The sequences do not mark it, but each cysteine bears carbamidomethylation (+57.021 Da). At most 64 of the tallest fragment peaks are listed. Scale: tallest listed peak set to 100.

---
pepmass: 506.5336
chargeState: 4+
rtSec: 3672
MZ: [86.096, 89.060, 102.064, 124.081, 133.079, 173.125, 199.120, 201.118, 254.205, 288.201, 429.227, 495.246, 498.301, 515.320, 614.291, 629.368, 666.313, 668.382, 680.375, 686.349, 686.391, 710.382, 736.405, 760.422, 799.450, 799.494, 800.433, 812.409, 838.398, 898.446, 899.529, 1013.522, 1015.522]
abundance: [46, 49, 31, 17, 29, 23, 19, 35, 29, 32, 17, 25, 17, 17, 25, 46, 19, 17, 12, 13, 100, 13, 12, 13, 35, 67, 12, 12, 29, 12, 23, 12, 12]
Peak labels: y2 +IR = 288.201, y4 +NI = 515.320, y6 +GG = 629.368, y7 +G = 686.391, y8 +I = 799.494, b4 = 429.227, y4-NH3 = 498.301, b7-NH3 = 710.382, a2 = 173.125, imm. L/I = 86.096
Best candidate: SLVENAIEVGIVIGGGNIIR - highly likely
PTMs: none
Elemental formula: C89H155N25O28
Monoisotopic mass: 2022.1473 Da
Intensity explained: 44%
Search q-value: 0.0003
Taxon: Helicobacter pylori
Residues the ladder does not order: S1-E4, N5-V12, N17-I18, I19-R20

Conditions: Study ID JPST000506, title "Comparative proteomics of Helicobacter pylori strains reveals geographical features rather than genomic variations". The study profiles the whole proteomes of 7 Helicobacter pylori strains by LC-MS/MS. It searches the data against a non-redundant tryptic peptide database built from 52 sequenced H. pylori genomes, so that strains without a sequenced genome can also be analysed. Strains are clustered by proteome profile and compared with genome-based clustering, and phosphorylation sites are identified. Experimental condition: organism: Helicobacter pylori. enzyme=trypsin.